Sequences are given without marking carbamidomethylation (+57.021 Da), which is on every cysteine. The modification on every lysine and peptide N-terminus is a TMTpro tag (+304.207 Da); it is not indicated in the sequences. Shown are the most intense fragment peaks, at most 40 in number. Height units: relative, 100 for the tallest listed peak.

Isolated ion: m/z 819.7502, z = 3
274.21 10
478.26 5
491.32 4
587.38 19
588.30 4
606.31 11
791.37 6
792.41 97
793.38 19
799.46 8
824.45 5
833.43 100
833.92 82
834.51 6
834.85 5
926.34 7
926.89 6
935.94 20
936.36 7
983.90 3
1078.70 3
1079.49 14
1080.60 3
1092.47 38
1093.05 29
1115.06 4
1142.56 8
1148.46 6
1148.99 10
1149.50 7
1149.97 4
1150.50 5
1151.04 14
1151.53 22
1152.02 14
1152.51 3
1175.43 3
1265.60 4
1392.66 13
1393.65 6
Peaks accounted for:
- 274.21: y2
- 478.26: y8²⁺
- 491.32: b1
- 587.38: y5
- 606.31: b2
- 792.41: b4
- 793.38: b4 isotope
- 799.46: y7
- 824.45: y15-H2O²⁺
- 833.43: y15²⁺
- 926.34: y17²⁺
- 935.94: b14²⁺
- 1092.47: b17²⁺
- 1142.56: b18²⁺
- 1265.60: y11-NH3
Best candidate: WDADPSQAPTERPDLAEVR
Confidence: 99%
Modifications: only the fixed ones | Elemental formula: C100[13C]7H166N28[15N]2O36 | Calculated monoisotopic mass: 2456.2257 Da | Matched intensity: 56% | Bonds covered: 8 of 18 | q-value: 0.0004 | Protein's organism: Streptomyces formicae | Observed mass: 2456.229 Da | Order not fixed by the main ion series: A3-D4, P5-E11, P13-D14, L15-E17

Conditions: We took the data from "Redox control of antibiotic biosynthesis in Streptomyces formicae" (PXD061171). The sample was sourced from Streptomyces formicae. Sample details: material: whole-cell biomass; medium: SFM agar; time: 5 days growth. Enzymatic digestion was performed using trypsin. Mass spectrometer Orbitrap Eclipse, fragmentation CID. The fragment scans are low resolution (about ±0.5 m/z).